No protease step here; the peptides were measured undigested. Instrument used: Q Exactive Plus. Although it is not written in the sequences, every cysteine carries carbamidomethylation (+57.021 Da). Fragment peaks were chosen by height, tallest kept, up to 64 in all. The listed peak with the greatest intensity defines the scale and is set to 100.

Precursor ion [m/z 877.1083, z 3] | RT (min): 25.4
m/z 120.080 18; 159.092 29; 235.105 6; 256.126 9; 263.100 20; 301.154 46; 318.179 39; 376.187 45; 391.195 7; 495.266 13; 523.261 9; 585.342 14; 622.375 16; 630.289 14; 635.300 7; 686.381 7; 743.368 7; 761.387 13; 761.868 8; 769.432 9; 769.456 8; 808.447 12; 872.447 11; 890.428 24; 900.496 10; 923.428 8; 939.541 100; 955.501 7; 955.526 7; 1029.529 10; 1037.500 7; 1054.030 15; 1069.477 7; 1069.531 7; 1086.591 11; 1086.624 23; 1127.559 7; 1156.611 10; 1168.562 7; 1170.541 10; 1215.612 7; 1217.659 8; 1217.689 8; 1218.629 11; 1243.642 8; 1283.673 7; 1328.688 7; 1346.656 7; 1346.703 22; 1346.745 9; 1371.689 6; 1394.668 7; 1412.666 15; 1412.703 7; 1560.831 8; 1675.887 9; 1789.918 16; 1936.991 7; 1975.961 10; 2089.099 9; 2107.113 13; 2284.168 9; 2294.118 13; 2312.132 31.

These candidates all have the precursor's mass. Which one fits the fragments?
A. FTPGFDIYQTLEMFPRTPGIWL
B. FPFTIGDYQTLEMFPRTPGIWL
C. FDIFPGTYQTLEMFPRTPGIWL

Select C (FDIFPGTYQTLEMFPRTPGIWL).

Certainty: 99%
Annotated peaks:
120.08: imm F
159.09: imm W
235.11: a2
263.10: b2
318.18: y2
376.19: b3
523.26: b4
585.34: y5
686.38: y6
923.43: b8-H2O
939.54: y8
1054.03: y18 2+
1086.62: y9
1127.56: y19 2+
1170.54: b10
1217.66: y10
1328.69: y11-H2O
1346.70: y11
1394.67: b12-H2O
1412.67: b12
1560.83: y13
2089.10: y18-H2O
2294.12: b20-H2O
2312.13: b20